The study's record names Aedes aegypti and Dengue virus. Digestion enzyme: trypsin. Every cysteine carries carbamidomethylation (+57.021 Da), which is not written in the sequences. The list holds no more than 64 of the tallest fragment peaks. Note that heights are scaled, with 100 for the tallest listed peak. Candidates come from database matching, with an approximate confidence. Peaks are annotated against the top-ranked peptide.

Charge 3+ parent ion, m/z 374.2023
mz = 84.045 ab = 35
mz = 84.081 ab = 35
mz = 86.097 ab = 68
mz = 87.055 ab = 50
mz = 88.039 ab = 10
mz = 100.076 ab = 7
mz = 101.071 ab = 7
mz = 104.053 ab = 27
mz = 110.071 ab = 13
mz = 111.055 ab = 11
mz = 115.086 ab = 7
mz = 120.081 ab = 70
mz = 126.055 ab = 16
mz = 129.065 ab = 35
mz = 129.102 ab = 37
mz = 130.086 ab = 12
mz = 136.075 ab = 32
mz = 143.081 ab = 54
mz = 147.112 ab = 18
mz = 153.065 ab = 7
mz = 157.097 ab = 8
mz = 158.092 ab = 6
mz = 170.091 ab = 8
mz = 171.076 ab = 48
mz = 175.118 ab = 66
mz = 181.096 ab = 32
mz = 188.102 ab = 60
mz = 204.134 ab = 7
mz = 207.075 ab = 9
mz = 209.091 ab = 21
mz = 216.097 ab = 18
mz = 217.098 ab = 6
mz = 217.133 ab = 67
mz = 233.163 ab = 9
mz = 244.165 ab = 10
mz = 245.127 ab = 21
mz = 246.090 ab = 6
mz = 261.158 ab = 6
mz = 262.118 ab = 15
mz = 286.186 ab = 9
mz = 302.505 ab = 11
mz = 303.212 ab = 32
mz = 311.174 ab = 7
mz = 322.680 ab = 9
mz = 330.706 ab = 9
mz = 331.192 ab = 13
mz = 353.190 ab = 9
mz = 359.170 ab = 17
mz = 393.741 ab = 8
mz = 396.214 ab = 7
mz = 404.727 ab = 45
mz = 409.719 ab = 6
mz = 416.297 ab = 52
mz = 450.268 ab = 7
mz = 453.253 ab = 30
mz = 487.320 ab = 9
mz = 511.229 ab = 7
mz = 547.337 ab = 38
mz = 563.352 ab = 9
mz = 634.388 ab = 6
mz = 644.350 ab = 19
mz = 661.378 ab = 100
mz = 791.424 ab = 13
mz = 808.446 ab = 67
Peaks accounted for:
84.081  K-NH3 immonium
86.097  L/I immonium
87.055  a1
104.053  M immonium
120.081  F immonium
158.092  y1-NH3
175.118  y1
188.102  a2
216.097  b2
217.133  int PF-CO
245.127  int PF
246.090  int NM
262.118  int FN
286.186  y2-NH3
302.505  y7(3+)
303.212  y2
322.680  y5-NH3(2+)
331.192  y5(2+)
359.170  int PFN
396.214  y6-NH3(2+)
404.727  y6(2+)
416.297  y3
453.253  y7(2+)
547.337  y4
644.350  y5-NH3
661.378  y5
791.424  y6-NH3
808.446  y6
First choice: NTPFNMLKR (firm)
Modifications: none
Calculated monoisotopic mass: 1119.5859 Da
Matched intensity: 64%
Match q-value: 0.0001
Order taken from the database: N1-T2